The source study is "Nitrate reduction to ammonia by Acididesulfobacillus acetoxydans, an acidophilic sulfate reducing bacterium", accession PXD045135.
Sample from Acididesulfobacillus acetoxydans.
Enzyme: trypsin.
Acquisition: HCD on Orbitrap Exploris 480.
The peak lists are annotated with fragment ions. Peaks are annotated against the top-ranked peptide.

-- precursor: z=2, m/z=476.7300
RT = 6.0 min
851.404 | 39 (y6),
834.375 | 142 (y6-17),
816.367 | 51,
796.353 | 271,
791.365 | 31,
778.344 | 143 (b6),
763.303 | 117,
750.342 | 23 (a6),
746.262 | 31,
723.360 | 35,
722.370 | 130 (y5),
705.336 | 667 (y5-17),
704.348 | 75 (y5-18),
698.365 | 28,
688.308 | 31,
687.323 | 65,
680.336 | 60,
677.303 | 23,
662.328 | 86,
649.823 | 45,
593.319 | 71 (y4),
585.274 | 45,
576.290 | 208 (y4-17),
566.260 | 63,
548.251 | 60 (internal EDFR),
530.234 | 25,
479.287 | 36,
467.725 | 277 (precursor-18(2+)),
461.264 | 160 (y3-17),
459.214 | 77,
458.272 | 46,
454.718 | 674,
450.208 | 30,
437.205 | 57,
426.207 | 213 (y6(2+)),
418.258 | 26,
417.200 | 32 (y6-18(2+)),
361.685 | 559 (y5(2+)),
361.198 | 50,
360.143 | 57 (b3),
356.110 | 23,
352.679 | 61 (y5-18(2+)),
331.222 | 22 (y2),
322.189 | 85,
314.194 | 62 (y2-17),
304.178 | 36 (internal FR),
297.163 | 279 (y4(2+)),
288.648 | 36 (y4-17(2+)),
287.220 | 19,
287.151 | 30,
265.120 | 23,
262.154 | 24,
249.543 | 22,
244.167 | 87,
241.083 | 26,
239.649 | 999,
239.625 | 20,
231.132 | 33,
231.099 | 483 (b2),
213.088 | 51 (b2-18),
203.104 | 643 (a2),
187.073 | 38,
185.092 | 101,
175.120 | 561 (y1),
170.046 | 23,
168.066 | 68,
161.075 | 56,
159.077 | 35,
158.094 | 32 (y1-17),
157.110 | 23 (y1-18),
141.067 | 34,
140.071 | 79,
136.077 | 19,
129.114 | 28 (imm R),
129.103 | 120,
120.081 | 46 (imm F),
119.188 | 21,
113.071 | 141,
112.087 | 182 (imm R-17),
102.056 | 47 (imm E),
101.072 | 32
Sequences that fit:
- TEEDFRR: 0.99
Calculated monoisotopic mass: 951.4410 Da
Mass error: +4.7 ppm
Share of listed intensity explained: 57%
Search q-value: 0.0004
Organism: Acididesulfobacillus acetoxydans
Measured neutral mass: 951.445 Da
Stretches of unproven order: D4-F5